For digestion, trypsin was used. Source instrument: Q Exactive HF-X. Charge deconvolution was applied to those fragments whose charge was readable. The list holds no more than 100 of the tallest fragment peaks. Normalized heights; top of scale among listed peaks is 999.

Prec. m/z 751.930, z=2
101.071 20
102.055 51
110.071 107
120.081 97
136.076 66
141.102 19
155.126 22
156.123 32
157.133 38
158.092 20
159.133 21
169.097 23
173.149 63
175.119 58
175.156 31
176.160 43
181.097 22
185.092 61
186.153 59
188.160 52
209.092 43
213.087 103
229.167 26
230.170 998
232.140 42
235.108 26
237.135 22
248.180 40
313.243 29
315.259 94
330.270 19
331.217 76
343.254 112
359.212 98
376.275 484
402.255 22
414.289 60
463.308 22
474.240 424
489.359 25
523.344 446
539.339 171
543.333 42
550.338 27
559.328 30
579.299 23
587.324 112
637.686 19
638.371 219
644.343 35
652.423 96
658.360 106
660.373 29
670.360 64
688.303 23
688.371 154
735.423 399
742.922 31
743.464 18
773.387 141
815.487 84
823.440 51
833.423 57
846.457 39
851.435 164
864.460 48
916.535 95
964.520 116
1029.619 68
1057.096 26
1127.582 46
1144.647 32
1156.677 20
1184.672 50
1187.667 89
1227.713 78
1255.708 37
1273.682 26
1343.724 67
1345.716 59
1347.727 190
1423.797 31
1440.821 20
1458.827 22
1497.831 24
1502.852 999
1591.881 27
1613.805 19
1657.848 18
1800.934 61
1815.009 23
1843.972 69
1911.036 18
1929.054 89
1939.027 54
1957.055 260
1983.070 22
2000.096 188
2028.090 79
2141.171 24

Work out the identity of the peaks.
ion	m/z
Imm-E	102.055
Imm-Y	136.076
whole tag	230.170
a1	331.217
b1	359.212
y1	376.275
b2	474.240
y2	539.339
a3	559.328
b3	587.324
y3	652.423
a4	660.373
b4-H2O	670.360
b4	688.371
parent-H2O(2+)	742.922
y4	815.487
a5	823.440
b5-H2O	833.423
b5	851.435
y5	916.535
b6	964.520
y6	1029.619
b7	1127.582
y7	1144.647
parent	1502.852

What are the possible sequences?
1) (tmt)-EDITYLYK(tmt) [99%]

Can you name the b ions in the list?
b1, b2, b3, b4, b5, b6 and b7.